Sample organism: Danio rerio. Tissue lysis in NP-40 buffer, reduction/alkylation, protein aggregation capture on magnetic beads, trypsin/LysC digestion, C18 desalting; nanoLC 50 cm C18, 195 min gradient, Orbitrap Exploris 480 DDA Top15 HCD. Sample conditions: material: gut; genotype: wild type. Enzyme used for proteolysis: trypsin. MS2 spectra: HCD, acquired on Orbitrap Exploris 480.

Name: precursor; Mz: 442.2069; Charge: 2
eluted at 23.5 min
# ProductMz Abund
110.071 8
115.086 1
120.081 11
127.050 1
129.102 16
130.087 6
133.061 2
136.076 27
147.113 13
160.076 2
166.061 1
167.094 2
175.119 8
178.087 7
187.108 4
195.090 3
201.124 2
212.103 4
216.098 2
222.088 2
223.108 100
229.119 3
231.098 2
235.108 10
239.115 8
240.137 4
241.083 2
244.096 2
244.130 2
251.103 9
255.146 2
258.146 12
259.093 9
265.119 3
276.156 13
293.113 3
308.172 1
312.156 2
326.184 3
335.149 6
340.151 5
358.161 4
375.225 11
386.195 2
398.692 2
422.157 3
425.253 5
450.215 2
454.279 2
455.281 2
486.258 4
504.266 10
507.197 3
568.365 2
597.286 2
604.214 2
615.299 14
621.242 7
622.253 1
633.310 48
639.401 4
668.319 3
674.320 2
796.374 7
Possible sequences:
* SYEEVEK (firm)
Modified residues: none | Chemical formula: C38H58N8O16 | Theoretical neutral mass: 882.3971 Da | Mass error: +2.5 ppm | Matched intensity: 70% | Cleavages seen: 6 of 6 | Species: Danio rerio | Order taken from the database: none
Assigned peaks:
y1-18 129.102
y1-17 130.087
imm(Y) 136.076
y1 147.113
int(EV-28) 201.124
a2 223.108
int(EV) 229.119
int(EE-28) 231.098
int(EE-18) 241.083
b2 251.103
y2-18 258.146
int(EE) 259.093
int(YE-28) 265.119
y2 276.156
int(YE) 293.113
int(EEV-18) 340.151
int(EEV) 358.161
y3 375.225
y6^2 398.692
int(YEE) 422.157
y4-18 486.258
y4 504.266
y5-18 615.299
y5 633.310
y6 796.374